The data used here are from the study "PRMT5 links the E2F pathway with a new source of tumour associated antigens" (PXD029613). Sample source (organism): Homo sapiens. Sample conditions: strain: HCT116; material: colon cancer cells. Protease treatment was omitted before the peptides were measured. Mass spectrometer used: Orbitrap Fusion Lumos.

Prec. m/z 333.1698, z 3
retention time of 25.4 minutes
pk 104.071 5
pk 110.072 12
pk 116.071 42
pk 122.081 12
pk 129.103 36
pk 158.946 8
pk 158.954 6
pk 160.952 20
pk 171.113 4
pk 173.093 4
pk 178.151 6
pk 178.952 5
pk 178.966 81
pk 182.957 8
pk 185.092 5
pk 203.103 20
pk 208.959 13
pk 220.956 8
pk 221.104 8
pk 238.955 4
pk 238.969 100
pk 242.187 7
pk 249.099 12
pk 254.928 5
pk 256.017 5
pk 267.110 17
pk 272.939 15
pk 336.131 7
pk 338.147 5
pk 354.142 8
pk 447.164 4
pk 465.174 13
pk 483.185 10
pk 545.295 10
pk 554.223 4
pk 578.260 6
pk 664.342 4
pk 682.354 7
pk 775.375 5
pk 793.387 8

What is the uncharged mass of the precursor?
Using (m/z − 1.00728) × 3, the mass is 996.488 Da.

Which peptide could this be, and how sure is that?
AEHSELKSP
Estimated confidence: almost certain

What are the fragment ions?
* 116.071 = y(1)+
* 203.103 = y(2)+
* 110.072 = Imm-H
* 338.147 = b(3)+
* 185.092 = y(2)-H2O+
* 173.093 = a(2)+
* 554.223 = b(5)+